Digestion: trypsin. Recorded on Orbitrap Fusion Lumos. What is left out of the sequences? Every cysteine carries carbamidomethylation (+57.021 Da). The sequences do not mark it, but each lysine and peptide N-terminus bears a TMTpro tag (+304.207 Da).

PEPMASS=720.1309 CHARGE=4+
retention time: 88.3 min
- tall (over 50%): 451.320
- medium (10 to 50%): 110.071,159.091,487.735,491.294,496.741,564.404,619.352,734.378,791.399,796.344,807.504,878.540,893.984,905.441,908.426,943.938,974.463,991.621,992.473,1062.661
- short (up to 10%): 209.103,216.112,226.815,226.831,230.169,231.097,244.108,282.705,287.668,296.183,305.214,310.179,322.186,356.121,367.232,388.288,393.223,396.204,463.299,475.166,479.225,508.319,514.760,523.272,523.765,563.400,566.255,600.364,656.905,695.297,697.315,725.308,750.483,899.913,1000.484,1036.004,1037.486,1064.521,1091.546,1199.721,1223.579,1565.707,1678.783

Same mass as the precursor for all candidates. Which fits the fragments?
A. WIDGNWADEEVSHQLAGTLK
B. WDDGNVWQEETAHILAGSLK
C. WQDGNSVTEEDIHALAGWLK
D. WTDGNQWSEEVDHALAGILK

WQDGNSVTEEDIHALAGWLK, choice C. A count of matched b and y ions gives 4 for A, 4 for B, 26 for C and 4 for D.

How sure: confident, 99%
Assigned peaks: 110.07 imm. H, 159.09 imm. W, 209.10 int HA, 216.11 int GW-28, 231.10 int TE, 244.11 int GW, 282.71 y2^2+, 305.21 tag ion, 322.19 int IHA, 367.23 y3-17^2+, 393.22 int HALA, 451.32 y1, 463.30 a1, 475.17 int TEED, 491.29 b1, 564.40 y2, 600.36 y8^2+, 619.35 b2, 656.91 y9^2+, 734.38 b3, 750.48 y3, 791.40 b4, 807.50 y4, 878.54 y5, 893.98 y13^2+, 899.91 b13-17^2+, 905.44 b5, 908.43 b13^2+, 943.94 b14^2+, 974.46 b6-18, 991.62 y6, 992.47 b6, 1000.48 b15^2+, 1036.00 b16^2+, 1062.66 y7, 1064.52 b17^2+, 1091.55 b7, 1199.72 y8, 1565.71 b11, 1678.78 b12